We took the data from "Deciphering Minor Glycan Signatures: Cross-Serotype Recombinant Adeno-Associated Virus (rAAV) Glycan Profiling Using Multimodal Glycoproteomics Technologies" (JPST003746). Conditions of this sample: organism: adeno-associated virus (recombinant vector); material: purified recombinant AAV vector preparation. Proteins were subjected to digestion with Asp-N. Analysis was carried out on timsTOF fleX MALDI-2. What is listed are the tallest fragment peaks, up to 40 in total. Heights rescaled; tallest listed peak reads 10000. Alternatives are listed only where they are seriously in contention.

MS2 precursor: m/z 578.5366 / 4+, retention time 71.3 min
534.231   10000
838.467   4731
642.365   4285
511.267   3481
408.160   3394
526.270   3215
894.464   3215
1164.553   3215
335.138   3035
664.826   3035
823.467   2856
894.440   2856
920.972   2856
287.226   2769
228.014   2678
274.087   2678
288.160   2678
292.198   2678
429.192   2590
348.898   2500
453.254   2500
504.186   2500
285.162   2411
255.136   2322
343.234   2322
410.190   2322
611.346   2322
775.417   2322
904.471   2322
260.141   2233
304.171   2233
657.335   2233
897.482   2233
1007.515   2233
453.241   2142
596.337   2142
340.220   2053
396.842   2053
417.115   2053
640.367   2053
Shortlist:
- DDFRIKFEMEQNLRQGVDA - 0.60
Identified fragments: 534.231 [b4]; 526.270 [b8²⁺]; 1164.553 [b9-H2O]; 775.417 [b6]; 904.471 [b7-H2O]